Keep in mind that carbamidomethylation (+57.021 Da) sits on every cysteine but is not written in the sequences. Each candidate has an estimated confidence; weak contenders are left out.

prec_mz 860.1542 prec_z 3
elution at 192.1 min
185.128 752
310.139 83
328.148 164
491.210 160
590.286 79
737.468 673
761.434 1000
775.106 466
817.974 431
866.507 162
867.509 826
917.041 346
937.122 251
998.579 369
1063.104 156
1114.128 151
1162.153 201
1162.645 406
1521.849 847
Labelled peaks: 737.468 (y7); 866.507 (y8 +E); 1521.849 (y14); 761.434 (y14²⁺); 817.974 (y15²⁺ +L); 867.509 (y16²⁺ +V); 917.041 (y17²⁺ +V); 998.579 (y18²⁺ +Y); 1063.104 (y19²⁺ +E); 1162.153 (y21²⁺ +PT); 775.106 (y21³⁺); 185.128 (b2 +LA); 310.139 (int PTE-H2O); 328.148 (int PTE); 491.210 (int PTEY); 590.286 (int PTEYV); 1162.645 (y21²⁺ 13C)
Best match: LAAPTEYVVLPETISKEPLGPVVR
Assignment confidence: 90%
Mods: none
Mass error: -0.4 ppm
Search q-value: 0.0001
Protein match: Amino-acid ABC transporter-binding protein YhdW (yhdW, Q88NB5)
Organism: Pseudomonas putida

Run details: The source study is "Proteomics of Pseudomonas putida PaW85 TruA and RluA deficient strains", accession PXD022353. The sample was obtained from Pseudomonas putida KT2440. The sample: strain: PaW85 (KT2440 isogenic); material: whole cells; genotype: rluA deletion; medium: M9 glucose + casamino acids; time: mid-log phase. Peptides were generated by digestion with trypsin. The mass spectrometer was LTQ Orbitrap XL.